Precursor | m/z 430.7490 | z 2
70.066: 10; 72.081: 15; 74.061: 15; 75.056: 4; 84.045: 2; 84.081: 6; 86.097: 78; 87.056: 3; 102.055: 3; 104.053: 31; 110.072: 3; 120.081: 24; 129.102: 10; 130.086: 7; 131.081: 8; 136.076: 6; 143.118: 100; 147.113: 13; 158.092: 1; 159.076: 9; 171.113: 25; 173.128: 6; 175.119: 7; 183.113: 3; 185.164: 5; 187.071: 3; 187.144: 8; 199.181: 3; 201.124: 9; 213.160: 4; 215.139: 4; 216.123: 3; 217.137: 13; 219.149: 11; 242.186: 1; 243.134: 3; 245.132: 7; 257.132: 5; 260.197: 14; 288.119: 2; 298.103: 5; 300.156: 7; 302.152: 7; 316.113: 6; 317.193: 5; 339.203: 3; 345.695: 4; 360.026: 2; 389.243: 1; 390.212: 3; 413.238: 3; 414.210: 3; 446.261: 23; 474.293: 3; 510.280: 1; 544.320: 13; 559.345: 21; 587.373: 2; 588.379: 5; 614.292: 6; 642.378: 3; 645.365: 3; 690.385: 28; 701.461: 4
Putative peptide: GIMLGELK
Certainty: 99%
Modified residues: none; Error: -0.3 ppm; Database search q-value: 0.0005
Peak labels: 84.045 is imm. E-18 | 84.081 is imm. K-17 | 86.097 is imm. L/I | 102.055 is imm. E | 104.053 is imm. M | 129.102 is y1-18 | 130.086 is y1-17 | 143.118 is a2 | 147.113 is y1 | 159.076 is GE-28 internal | 171.113 is b2 | 187.071 is GE internal | 215.139 is EL-28 internal | 217.137 is IM-28 internal | 242.186 is y2-18 | 243.134 is EL internal | 245.132 is IM internal | 260.197 is y2 | 300.156 is LGE internal | 302.152 is b3 | 345.695 is y6^2+ | 389.243 is y3 | 413.238 is LGEL internal | 446.261 is y4 | 559.345 is y5 | 690.385 is y6

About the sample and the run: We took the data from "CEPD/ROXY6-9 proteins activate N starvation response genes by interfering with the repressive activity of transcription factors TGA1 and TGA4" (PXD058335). The biological source of the sample is Arabidopsis thaliana. Sample conditions: strain: Col-0; material: root; treatment: biotin 150 µM, 1 h; extract: streptavidin pull-down of biotinylated proteins. Enzymatic digestion was performed using trypsin. Acquisition instrument: Q Exactive HF. The peak lists were processed by MaxQuant, which moves fragments of known charge to their 1+ m/z.